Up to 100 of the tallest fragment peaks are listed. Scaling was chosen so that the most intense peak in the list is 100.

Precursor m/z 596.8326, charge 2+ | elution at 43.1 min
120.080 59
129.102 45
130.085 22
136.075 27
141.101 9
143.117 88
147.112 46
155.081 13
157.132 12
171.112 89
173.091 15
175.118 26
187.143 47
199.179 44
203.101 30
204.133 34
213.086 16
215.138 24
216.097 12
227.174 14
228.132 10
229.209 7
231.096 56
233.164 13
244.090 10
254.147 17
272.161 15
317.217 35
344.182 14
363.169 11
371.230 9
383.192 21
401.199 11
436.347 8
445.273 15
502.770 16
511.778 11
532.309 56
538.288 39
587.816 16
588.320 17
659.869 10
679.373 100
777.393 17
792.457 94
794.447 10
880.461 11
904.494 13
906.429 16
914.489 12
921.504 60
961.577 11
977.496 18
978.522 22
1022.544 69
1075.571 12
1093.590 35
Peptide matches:
- VATELFSQLGK (confidence 99%)
Modifications: none; Molecular formula: C54H89N13O17; Monoisotopic mass: 1191.6499 Da; Precursor error: +0.6 ppm; Explained intensity: 74%; Backbone bonds with an ion: 10 of 10; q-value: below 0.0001; Protein match: Protein pad-1 (pad-1, Q9XW10); Protein positions: 1648-1658; Organism: Caenorhabditis elegans; Residues the ladder does not order: none
Peak annotations:
147.112: y1
204.133: y2
317.217: y3
445.273: y4
532.309: y5
679.373: y6
792.457: y7
921.504: y8
1022.544: y9
511.778: y9++
1093.590: y10
171.112: b2
272.161: b3
401.199: b4
129.102: y1-H2O
130.085: y1-NH3
502.770: y9-H2O++
1075.571: y10-H2O
538.288: y10-H2O++
254.147: b3-H2O
383.192: b4-H2O
143.117: a2
587.816: precursor-H2O++
588.320: precursor-NH3++
155.081: int AT-H2O
173.091: int AT
203.101: int TE-CO
213.086: int TE-H2O
216.097: int SQ
231.096: int TE
344.182: int TEL
120.080: immonium F

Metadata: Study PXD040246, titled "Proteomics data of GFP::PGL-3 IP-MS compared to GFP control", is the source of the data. Derived from Caenorhabditis elegans. Sample conditions: material: embryos; treatment: heat stress (26 °C); extract: GFP-Trap immunoprecipitation. Digested with trypsin. Mass spectrometer: Orbitrap Exploris 480. Fragmentation method: HCD.